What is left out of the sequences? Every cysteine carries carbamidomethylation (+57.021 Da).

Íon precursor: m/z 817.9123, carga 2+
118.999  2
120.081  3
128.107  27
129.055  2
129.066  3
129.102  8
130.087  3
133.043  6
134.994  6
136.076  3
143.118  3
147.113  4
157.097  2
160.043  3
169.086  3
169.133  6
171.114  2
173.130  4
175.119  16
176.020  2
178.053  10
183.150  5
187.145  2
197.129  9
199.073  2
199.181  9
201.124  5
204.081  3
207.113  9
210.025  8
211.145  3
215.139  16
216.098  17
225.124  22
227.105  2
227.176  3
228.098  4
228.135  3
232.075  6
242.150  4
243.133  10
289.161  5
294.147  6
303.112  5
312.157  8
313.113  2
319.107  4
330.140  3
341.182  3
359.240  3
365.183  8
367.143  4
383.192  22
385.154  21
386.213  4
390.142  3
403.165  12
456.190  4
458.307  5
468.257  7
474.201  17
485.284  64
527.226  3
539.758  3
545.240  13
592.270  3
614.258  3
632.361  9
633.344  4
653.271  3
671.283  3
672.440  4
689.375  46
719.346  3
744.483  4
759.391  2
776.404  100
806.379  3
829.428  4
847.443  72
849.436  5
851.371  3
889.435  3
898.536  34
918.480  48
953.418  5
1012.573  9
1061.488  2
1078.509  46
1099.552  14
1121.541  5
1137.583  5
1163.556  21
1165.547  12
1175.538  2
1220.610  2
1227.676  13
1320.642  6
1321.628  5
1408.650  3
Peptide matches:
* LLSGTPIM[Oxidation]STMTPNR (90%)
Modified residues: oxidation on M8; Chemical formula: C68H119N19O23S2; Matched intensity: 9%; Neutral mass: 1633.810 Da; Order not fixed by the main ion series: G4-T5, P6-I7, T10-T12
Peak annotations: 175.12 y1, 289.16 y2, 386.21 y3, 719.35 y6, 806.38 y7, 953.42 y8, 1163.56 y10, 1321.63 y12, 1408.65 y13, 227.18 b2, 1099.55 y10-64, 199.18 a2

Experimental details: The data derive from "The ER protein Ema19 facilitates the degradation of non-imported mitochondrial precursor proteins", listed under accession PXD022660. Species listed for the study: Chlamydomonas reinhardtii and Saccharomyces cerevisiae. Experimental condition: material: cell lysate; medium: full medium with 2% glucose; extract: GFP-Trap co-immunoprecipitation, on-bead tryptic digest. Protease for the digest: trypsin. Note that the instrument was Q Exactive HF. Fragment m/z values are singly charged equivalents where a charge could be assigned, and as recorded otherwise.